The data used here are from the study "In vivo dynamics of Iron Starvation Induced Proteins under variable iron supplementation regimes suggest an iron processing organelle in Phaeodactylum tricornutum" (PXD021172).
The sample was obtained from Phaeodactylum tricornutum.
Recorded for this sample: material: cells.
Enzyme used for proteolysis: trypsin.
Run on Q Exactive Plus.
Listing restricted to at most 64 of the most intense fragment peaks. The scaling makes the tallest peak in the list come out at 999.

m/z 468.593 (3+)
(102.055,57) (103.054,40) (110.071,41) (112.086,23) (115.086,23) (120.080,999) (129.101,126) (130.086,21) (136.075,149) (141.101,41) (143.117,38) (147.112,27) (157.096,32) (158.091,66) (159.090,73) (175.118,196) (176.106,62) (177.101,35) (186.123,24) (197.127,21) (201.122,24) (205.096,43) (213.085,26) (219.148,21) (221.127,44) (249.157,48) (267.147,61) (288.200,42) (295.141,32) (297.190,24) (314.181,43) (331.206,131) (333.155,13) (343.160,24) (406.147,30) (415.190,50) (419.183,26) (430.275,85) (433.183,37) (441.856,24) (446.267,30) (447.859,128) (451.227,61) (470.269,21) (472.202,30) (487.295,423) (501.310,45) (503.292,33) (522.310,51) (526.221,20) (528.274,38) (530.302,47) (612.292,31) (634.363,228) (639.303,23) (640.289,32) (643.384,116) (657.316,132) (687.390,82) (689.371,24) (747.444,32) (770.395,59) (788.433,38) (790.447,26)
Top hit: KND[+57.0215]LEIFGVGVR
Confidence in the match: low, 55%
Runners-up: [+57.0215]-KNDLEIFGVGVR (very low, 25%)
Same sequence; the site is what is uncertain.
Labelled peaks (top candidate): y1 (175.118); y3 (331.206); y4 (430.275); y5 (487.295); y6 (634.363); y7 (747.444); b3 (415.190); b4 (528.274); b5 (657.316); b6 (770.395); y1-NH3 (158.091); y3-NH3 (314.181); y5-NH3 (470.269); b5-H2O (639.303); b5-NH3 (640.289); internal GV-CO (129.101); internal GV (157.096); internal FG-CO (177.101); internal FG (205.096); imm. E (102.055); imm. R-NH3 (112.086); imm. F (120.080)